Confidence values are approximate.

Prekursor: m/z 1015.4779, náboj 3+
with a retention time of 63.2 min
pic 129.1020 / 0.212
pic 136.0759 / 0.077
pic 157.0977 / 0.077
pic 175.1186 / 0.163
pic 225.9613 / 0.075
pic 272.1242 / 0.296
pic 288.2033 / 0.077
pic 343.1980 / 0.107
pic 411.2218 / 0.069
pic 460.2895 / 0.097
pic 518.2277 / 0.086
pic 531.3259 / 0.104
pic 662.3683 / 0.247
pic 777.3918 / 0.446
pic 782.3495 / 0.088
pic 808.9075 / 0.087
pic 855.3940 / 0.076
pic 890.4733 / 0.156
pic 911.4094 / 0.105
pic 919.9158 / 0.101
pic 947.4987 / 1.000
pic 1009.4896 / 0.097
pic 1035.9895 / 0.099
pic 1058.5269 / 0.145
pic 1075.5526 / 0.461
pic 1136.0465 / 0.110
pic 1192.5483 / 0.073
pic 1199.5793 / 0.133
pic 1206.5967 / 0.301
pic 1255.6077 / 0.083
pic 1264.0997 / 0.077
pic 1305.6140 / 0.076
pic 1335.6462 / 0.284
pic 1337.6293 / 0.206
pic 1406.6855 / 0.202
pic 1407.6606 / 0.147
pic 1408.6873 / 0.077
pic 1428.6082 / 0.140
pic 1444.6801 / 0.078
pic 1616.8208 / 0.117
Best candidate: GVDVM[+15.9949]EGASIHSNDPLAEMQGLDMATAIR
ID confidence: almost certain, 99%
Monoisotopic mass: 3043.4049 Da
Precursor error: +2.3 ppm
Intensity explained: 84%
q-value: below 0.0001
Peak identities: 947.4987 = y9; 1075.5526 = y10; 777.3918 = y7; 1206.5967 = y11; 272.1242 = b3; 1335.6462 = y12; 662.3683 = y6; 129.1020 = a2; 1337.6293 = y25++; 1406.6855 = y13; 175.1186 = y1; 890.4733 = y8; 1058.5269 = y10-NH3; 1428.6082 = b14; 1199.5793 = y23++; 1616.8208 = y15; 911.4094 = b18-NH3++; 531.3259 = y5; 919.9158 = b18++; 460.2895 = y4; 808.9075 = y15++; 518.2277 = b5; 1444.6801 = y27++; 157.0977 = b2; 288.2033 = y2; 1264.0997 = y24++; 1305.6140 = y25-CH4SO++; 855.3940 = b17++; 411.2218 = int PLAE

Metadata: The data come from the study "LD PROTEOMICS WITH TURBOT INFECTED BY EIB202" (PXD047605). The material is from Scophthalmus maximus. Recorded for this sample: material: liver lipid droplets; time: 48 hours post-injection; treatment: PBS injection (control). Proteins were proteolysed with trypsin. The instrument was Q Exactive HF, and the fragmentation method was HCD.